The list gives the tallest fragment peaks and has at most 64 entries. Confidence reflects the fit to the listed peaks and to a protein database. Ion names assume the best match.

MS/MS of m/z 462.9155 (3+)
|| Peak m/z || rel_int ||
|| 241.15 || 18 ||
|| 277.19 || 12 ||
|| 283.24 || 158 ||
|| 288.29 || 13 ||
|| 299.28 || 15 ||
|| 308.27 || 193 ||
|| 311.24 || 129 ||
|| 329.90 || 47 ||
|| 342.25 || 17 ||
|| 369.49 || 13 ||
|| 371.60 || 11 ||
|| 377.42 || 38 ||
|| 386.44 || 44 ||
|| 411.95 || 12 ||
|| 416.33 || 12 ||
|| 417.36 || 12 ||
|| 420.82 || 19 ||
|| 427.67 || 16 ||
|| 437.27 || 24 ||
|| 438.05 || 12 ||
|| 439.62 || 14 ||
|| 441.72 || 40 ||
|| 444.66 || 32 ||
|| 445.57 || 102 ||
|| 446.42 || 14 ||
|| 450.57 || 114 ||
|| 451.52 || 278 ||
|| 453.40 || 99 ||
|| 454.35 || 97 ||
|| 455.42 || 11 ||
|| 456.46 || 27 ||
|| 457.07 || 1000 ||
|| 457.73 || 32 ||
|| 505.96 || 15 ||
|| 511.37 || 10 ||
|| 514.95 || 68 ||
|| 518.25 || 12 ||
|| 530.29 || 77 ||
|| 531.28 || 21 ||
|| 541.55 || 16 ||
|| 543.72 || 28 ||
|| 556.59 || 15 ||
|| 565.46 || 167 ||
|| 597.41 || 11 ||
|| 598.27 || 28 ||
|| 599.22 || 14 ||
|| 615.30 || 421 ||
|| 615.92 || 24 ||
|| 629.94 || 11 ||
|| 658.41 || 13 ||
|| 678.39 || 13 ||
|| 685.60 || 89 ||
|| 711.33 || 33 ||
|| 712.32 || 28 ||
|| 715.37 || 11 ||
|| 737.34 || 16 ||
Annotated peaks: 329.90 -> y5++, 386.44 -> y6++, 450.57 -> y7++, 457.07 -> p-H2O+++, 514.95 -> y8++, 530.29 -> y4, 531.28 -> y4 M+1, 565.46 -> y9++, 711.33 -> b6-H2O
Matches:
1. QETEQLKNQIR (confidence 99%)
Mods: none | Formula: C57H99N19O21 | Calculated mass: 1385.7263 Da | Intensity explained: 41% | Backbone bonds with an ion: 6 of 10 | Precursor neutral mass: 1385.725 Da

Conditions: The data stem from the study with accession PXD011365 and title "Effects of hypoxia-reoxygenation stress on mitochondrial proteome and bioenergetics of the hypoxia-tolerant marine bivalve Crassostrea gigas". The sample analysed here came from Magallana gigas. Experimental condition: material: gill mitochondria; extract: phosphoprotein-enriched mitochondrial proteins. The protein sample was treated with trypsin for digestion. Fragment m/z values are accurate only to about 0.5.